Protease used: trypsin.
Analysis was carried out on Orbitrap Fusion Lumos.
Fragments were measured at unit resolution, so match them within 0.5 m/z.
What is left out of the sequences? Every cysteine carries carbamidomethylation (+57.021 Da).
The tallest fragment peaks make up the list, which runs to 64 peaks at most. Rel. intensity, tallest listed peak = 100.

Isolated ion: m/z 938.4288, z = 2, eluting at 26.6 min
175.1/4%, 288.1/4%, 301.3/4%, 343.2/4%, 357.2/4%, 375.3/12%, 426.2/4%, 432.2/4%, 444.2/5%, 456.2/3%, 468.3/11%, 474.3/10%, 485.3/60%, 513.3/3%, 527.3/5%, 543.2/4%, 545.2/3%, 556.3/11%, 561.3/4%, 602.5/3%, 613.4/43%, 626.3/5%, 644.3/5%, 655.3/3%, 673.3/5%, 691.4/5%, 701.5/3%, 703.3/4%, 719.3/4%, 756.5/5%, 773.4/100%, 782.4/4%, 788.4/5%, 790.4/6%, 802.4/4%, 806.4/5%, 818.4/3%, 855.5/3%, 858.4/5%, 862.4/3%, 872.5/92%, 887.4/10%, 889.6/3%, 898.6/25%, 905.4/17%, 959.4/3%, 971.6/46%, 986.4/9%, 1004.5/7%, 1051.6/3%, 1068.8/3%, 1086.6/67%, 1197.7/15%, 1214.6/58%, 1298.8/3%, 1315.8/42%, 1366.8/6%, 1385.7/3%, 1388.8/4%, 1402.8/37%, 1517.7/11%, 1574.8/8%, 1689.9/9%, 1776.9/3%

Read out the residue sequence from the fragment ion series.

The precursor is at m/z 938.4288, its charge is 2+, and its neutral mass is 1874.843 Da.

The y series goes from the C-terminus, and its starting value is water plus a proton (19.018):
y1 175.1: +156.1 = R
y 485.3: +310.2 = a gap (could be F + Y, or M(+15.99) + Y, in either order)
y 556.3: +71.0 = A
y 613.4: +57.1 = G
y 773.4: +160.0 = C(+57.02)
y 872.5: +99.1 = V
y 971.6: +99.1 = V
y 1086.6: +115.0 = D
y 1214.6: +128.0 = K/Q
y 1315.8: +101.2 = T
y 1402.8: +87.0 = S
y 1517.7: +114.9 = D
y 1574.8: +57.1 = G
y 1689.9: +115.1 = D
y 1776.9: +87.0 = S
End of the y ladder to MH+: 99.0 = V

b ladder as read from the N-terminus, with a proton (1.007) as the base:
b 474.3: +473.3 = a gap (residues unknown)
b 561.3: +87.0 = S
b 790.4: +229.1 = a gap (could be D + N, or K/Q + T, in either order)
b 905.4: +115.0 = D
b 1004.5: +99.1 = V

What the steps support is VSDGDST(K/Q)DVVCGA<gap 310.2>R; they leave the rest open.

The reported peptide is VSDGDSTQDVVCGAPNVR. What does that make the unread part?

310.2 Da is PNV, whose residues add up to 310.164.
The whole peptide comes to 1874.843 Da, against 1874.843 measured.

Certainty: secure
Fragment ions:
y1 +R 175.1
y4 +PNV 485.3
y5 +A 556.3
y6 +G 613.4
y7 +C 773.4
y8 +V 872.5
y9 +V 971.6
y10 +D 1086.6
y11 +Q 1214.6
y12 +T 1315.8
y13 +S 1402.8
y14 +D 1517.7
y15 +G 1574.8
y16 +D 1689.9
y17 +S 1776.9
b5 474.3
b6 +S 561.3
b8 +TQ 790.4
b9 +D 905.4
b10 +V 1004.5
y4-NH3 468.3
y7-NH3 756.5
y8-NH3 855.5
y11-NH3 1197.7
y12-NH3 1298.8
y13-NH3 1385.7
b5-H2O 456.2
b6-H2O 543.2
b7-H2O 644.3
b9-H2O 887.4
b10-H2O 986.4